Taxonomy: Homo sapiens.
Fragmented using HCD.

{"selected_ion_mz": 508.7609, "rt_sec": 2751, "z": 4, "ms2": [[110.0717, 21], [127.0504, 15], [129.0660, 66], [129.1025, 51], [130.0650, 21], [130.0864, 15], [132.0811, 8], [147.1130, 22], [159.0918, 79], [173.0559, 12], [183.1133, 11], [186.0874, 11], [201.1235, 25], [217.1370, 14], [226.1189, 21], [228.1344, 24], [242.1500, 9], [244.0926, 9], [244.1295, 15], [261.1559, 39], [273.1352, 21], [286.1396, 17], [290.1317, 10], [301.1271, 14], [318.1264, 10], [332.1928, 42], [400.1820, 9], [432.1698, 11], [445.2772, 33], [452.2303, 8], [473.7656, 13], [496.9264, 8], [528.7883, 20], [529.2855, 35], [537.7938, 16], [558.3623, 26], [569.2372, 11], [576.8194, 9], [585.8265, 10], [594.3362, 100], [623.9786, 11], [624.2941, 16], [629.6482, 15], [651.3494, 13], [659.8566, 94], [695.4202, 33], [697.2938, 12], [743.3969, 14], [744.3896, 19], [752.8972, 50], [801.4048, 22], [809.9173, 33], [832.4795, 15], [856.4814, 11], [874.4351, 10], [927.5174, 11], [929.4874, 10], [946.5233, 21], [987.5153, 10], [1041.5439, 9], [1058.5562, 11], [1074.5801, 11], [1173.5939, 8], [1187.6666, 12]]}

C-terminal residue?
K = lysine.

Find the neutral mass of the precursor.
Multiplying (m/z − 1.00728) by 4 gives a neutral mass of 2031.014 Da.

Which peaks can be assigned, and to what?
147.1130 = y1 +K; 261.1559 = y2 +N; 332.1928 = y3 +A; 445.2772 = y4 +L; 558.3623 = y5 +L; 695.4202 = y6 +H; 832.4795 = y7 +H; 946.5233 = y8 +N; 473.7656 = y8++; 1074.5801 = y9 +Q; 537.7938 = y9++; 1187.6666 = y10 +L; 594.3362 = y10++; 659.8566 = y11++ +M; 752.8972 = y12++ +W; 809.9173 = y13++ +N; 129.0660 = b2 +GA; 186.0874 = b3 +G; 129.1025 = y1-H2O; 130.0864 = y1-NH3; 244.1295 = y2-NH3; 929.4874 = y8-NH3; 529.2855 = y9-NH3++; 585.8265 = y10-NH3++; 651.3494 = y11-NH3++; 744.3896 = y12-NH3++; 801.4048 = y13-NH3++; 697.2938 = b7-NH3; 173.0559 = GD internal; 228.1344 = LN internal; 242.1500 = LQ internal; 244.0926 = AGD internal; 273.1352 = NW-CO internal; 286.1396 = GDL internal; 290.1317 = WM-CO internal; 301.1271 = NW internal; 318.1264 = WM internal; 400.1820 = GDLN internal; 432.1698 = NWM internal; 110.0717 = H immonium; 159.0918 = W immonium

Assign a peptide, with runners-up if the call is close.
* GAGDLNWMLQNHHLLANK (prob. 0.99)

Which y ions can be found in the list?
y1, y2, y3, y4, y5, y6, y7, y8, y9, y10, y11, y12 and y13.

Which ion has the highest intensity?
That peak, m/z 594.3362, is y10++: the last 10 residues (LQNHHLLANK), charge 2+.

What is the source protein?
Beta-1,3-galactosyl-O-glycosyl-glycoprotein beta-1,6-N-acetylglucosaminyltransferase 3 (GCNT3, O95395), residues 394 to 411.

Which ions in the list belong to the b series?
b2 and b3.